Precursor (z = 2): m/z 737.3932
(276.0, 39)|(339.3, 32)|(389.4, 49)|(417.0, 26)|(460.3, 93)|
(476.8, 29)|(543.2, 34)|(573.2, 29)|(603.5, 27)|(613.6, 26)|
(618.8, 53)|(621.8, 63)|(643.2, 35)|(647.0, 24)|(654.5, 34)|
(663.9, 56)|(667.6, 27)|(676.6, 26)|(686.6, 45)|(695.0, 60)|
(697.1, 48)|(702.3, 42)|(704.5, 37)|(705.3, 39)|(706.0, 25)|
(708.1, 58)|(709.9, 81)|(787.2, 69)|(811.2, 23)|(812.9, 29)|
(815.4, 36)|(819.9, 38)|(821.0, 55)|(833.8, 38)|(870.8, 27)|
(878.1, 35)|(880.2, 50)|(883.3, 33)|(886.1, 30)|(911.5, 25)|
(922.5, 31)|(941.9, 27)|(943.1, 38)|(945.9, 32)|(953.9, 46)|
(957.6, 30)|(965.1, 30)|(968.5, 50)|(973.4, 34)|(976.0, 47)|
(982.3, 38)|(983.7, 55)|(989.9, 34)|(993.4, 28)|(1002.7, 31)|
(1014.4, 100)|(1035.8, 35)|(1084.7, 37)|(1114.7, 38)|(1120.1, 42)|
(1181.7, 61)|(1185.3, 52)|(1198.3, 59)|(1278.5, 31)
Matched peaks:
276.0,y2 +TR
389.4,y3 +I
460.3,y4 +A
815.4,y7 +QQV
1114.7,y10 +GLE
621.8,y11^2+ +Q
417.0,b4
787.2,b7 +LEQ
1014.4,b9 +QV
Best hit: (cam)-SSQGLEQQVAITR
Estimated confidence: 75%
Other possibilities: other, probability 25%

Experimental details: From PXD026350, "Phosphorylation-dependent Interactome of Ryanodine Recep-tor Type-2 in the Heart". Sample from Mus musculus. Sample details: material: heart ventricle lysate. Digested with trypsin. Instrument: LTQ Orbitrap Discovery; fragmentation: CID. Fragment m/z values are accurate only to about 0.5.